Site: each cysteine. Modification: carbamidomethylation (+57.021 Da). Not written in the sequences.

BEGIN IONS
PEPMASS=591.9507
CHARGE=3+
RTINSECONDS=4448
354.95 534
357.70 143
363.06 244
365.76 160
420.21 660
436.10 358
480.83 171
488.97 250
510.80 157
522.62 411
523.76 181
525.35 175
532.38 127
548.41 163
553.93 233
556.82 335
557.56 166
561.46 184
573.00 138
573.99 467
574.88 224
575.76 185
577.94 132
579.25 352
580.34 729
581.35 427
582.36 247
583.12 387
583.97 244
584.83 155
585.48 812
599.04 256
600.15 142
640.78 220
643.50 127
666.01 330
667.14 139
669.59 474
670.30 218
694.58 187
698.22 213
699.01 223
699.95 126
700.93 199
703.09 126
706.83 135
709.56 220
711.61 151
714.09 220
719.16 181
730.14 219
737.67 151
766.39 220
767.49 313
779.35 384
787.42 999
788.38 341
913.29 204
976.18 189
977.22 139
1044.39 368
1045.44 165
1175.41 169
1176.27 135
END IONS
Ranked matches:
- TVVGQITVDMM[+15.9949]YGGMR - 60%
- TVVGQITVDMMYGGM[+15.9949]R - 35%
Positional isomers that this scan does not fully resolve.
Measured neutral mass: 1772.830 Da
Interpreted peaks for the leading candidate: 363.06: y3; 365.76: y6^2+; 420.21: y4; 488.97: y8^2+; 522.62: b10^2+; 583.12: y5; 709.56: y12^2+; 730.14: y6; 737.67: y13^2+; 787.42: y14^2+; 913.29: b9; 976.18: y8; 977.22: y8 isotope; 1044.39: b10; 1045.44: b10 isotope

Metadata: Enzymatic digestion was performed using trypsin. These are CID spectra. Fragment m/z values are accurate only to about 0.5.